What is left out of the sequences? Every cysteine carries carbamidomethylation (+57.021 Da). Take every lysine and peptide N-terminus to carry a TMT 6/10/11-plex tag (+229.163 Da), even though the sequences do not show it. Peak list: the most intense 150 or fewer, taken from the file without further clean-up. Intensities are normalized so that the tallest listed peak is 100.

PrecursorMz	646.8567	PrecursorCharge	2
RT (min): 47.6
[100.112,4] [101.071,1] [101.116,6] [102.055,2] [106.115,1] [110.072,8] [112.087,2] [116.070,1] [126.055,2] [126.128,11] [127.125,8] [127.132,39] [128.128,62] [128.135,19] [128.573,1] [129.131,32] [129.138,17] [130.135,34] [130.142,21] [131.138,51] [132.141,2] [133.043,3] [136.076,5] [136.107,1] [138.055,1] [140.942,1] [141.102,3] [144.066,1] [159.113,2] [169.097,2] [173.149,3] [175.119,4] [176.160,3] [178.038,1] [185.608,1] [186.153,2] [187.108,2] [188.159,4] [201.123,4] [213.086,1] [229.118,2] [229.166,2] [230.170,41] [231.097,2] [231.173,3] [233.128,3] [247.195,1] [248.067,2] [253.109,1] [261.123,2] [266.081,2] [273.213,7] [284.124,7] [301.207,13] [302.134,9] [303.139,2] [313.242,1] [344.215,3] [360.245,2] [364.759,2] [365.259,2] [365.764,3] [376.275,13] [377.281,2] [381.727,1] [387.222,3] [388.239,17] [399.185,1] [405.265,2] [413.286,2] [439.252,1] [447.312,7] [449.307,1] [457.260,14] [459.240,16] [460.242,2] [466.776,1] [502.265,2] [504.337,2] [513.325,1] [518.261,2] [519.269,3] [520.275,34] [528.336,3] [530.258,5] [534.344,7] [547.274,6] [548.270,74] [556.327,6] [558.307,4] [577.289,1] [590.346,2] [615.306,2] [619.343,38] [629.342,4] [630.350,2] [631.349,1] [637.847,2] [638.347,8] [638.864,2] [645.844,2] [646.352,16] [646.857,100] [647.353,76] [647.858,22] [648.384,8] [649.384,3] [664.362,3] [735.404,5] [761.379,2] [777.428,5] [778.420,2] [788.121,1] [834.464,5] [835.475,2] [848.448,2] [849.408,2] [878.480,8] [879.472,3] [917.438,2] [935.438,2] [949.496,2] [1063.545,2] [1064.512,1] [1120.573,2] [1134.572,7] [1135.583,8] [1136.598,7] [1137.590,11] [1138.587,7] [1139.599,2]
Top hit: NDVACQK [0.90]
Elemental formula: C48[13C]8H95N13[15N]2O17S; Error: +2.2 ppm; Share of listed intensity explained: 58%; Bonds covered: 6 of 6; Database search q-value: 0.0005; Neutral mass: 1291.699 Da
Interpreted peaks: 646.86 prec++, 647.35 prec++ isotope, 128.13 reporter ion, 131.14 reporter ion, 230.17 cleaved tag, 127.13 reporter ion, 130.14 reporter ion, 129.13 reporter ion, 647.86 prec++ 2nd isotope, 130.14 reporter ion, 128.14 reporter ion, 129.14 reporter ion, 459.24 b2+, 646.35 y3-H2O+, 376.28 y1+, 126.13 reporter ion, 127.13 reporter ion, 638.35 prec-NH3++, 735.40 y4+, 834.46 y5+, 629.34 b4+, 558.31 b3+, 664.36 y3+, 133.04 C(cam) immonium, 231.17 cleaved tag isotope, 344.22 b1+, 460.24 b2+ isotope, 504.34 y2+, 917.44 b6+, 630.35 b4+ isotope, 835.48 y5+ isotope, 132.14 reporter ion isotope, 377.28 y1+ isotope, 949.50 y6+, 637.85 prec-H2O++, 631.35 b4+ 2nd isotope, 101.07 Q immonium

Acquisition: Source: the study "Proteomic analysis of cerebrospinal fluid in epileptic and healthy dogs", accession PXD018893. Organism: Canis lupus familiaris. Digestion was done with trypsin. Acquisition was done on Q Exactive Plus.